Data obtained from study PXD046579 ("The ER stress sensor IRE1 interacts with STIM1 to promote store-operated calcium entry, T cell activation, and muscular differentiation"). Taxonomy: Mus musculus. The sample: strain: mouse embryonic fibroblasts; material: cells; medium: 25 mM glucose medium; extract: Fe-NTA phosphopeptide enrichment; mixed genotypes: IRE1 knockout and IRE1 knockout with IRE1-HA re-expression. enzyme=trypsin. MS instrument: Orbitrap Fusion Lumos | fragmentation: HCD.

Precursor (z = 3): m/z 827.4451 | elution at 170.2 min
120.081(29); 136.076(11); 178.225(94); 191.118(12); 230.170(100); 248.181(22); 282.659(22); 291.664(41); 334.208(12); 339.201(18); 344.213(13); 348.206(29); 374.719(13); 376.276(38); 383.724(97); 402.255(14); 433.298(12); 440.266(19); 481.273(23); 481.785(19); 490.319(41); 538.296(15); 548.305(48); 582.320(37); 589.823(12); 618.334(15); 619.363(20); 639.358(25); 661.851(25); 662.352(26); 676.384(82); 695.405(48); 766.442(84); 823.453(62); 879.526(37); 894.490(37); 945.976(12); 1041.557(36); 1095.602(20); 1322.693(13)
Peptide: (tmt)-NHTLALTDTGSVFAFGENK(tmt)
Confidence: high, 99%
Formula: C105[13C]8H176N26[15N]2O34
Theoretical neutral mass: 2479.3113 Da
Mass error: +0.9 ppm
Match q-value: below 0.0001
Protein match: Protein RCC2 (Rcc2, Q8BK67)
Position in protein: 210-228
Measured neutral mass: 2479.313 Da
Labelled peaks: F immonium = 120.081, whole tag = 230.170, b3-H2O^2 = 282.659, b3^2 = 291.664, b4-H2O^2 = 339.201, b1 = 344.213, b4^2 = 348.206, b5-H2O^2 = 374.719, y1 = 376.276, b5^2 = 383.724, b6^2 = 440.266, b2 = 481.273, b7-H2O^2 = 481.785, y2 = 490.319, b8^2 = 548.305, b3 = 582.320, b9-H2O^2 = 589.823, b10-H2O^2 = 618.334, y3 = 619.363, b11-H2O^2 = 661.851, b11-H2O^2 13C = 662.352, y4 = 676.384, b4 = 695.405, b5 = 766.442, y5 = 823.453, b6 = 879.526, y6 = 894.490, y7 = 1041.557, b8 = 1095.602, b11-H2O = 1322.693